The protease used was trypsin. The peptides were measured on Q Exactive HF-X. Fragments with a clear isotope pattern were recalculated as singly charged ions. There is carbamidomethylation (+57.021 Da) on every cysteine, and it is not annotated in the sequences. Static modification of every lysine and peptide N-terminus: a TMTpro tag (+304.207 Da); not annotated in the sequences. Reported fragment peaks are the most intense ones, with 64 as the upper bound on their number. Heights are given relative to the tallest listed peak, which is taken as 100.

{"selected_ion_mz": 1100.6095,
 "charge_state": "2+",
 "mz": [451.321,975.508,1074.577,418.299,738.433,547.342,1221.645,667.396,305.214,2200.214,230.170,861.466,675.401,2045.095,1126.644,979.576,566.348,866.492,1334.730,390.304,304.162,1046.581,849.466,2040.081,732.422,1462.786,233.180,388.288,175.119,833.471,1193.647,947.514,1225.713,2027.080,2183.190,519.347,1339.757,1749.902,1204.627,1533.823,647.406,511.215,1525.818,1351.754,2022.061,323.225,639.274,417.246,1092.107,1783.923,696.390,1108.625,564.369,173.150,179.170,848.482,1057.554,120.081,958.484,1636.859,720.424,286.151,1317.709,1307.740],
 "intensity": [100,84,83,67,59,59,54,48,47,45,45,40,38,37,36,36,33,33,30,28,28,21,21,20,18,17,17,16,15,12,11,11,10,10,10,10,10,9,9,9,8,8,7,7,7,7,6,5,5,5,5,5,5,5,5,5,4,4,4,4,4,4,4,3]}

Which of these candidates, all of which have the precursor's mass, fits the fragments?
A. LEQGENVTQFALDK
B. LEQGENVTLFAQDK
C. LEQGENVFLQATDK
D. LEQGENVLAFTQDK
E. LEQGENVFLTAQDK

Candidate C.

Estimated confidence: 0.99
Marked peaks:
120.081,immonium F
305.214,whole tag
390.304,a1+
418.299,b1+
451.321,y1+
519.347,a2+
547.342,b2+
566.348,y2+
647.406,a3+
667.396,y3+
675.401,b3+
720.424,y4-H2O+
732.422,b4+
738.433,y4+
833.471,a5+
848.482,y5-H2O+
849.466,y5-NH3+
861.466,b5+
866.492,y5+
947.514,a6+
958.484,b6-NH3+
975.508,b6+
979.576,y6+
1046.581,a7+
1057.554,b7-NH3+
1074.577,b7+
1092.107,precursor-NH3++
1108.625,y7-H2O+
1126.644,y7+
1193.647,a8+
1204.627,b8-NH3+
1221.645,b8+
1225.713,y8+
1317.709,b9-NH3+
1334.730,b9+
1339.757,y9+
1462.786,b10+
1525.818,y11+
1533.823,b11+
1636.859,y12-NH3+
1749.902,b13+
2200.214,precursor+